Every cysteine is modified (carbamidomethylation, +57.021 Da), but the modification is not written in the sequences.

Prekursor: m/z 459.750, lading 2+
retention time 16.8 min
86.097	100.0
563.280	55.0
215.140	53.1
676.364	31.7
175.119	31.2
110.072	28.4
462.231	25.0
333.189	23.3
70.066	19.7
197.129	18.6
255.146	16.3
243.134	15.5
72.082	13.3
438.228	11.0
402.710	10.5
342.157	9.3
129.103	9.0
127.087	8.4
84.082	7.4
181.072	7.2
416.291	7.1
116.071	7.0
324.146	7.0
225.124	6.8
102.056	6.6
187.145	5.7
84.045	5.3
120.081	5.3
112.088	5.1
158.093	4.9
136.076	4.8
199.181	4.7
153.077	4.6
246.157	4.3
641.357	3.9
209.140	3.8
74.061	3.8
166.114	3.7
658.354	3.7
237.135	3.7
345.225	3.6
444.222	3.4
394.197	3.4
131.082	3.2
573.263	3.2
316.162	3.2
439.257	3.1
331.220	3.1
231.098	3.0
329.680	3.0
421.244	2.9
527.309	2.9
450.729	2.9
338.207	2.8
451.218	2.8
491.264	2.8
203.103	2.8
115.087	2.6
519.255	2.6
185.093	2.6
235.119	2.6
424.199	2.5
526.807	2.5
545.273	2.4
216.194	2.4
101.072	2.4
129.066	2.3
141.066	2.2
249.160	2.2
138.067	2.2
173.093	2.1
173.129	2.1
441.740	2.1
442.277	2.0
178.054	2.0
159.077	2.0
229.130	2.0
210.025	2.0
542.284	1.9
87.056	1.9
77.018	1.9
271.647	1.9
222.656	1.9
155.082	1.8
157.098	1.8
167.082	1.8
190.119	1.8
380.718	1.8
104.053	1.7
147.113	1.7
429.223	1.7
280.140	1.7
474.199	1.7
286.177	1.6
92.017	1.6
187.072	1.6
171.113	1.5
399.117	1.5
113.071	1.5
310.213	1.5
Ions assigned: y1 (175.119); y2 (246.157); y3 (333.189); y4 (462.231); y5 (563.280); y6 (676.364); b2 (243.134); y1-NH3 (158.093); y2-NH3 (229.130); y3-NH3 (316.162); y4-H2O (444.222); y5-H2O (545.273); y6-H2O (658.354); y6-H2O²⁺ (329.680); b2-H2O (225.124); b3-H2O (338.207); b4-H2O (439.257); a1 (102.056); a2 (215.140); internal SA-CO (131.082); internal SA-H2O (141.066); internal SA (159.077); internal TE-CO (203.103); internal TE (231.098); T immonium (74.061); E-H2O immonium (84.045); L/I immonium (86.097); R-NH3 immonium (112.088)
Rank 1: ELLTESAR (high, 99%)
Explained intensity: 56%; Cleavages seen: 6 of 7; Protein: Uncharacterized protein (NITINOP_0518, A0A0S4KSW9); Residues: 196-203; Organism: Candidatus Nitrospira; Precursor neutral mass: 917.485 Da

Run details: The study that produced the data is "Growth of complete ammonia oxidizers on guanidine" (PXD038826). Material from Candidatus Nitrospira inopinata was analysed. Digestion protease: trypsin. Instrument: Q Exactive HF; fragmentation: HCD.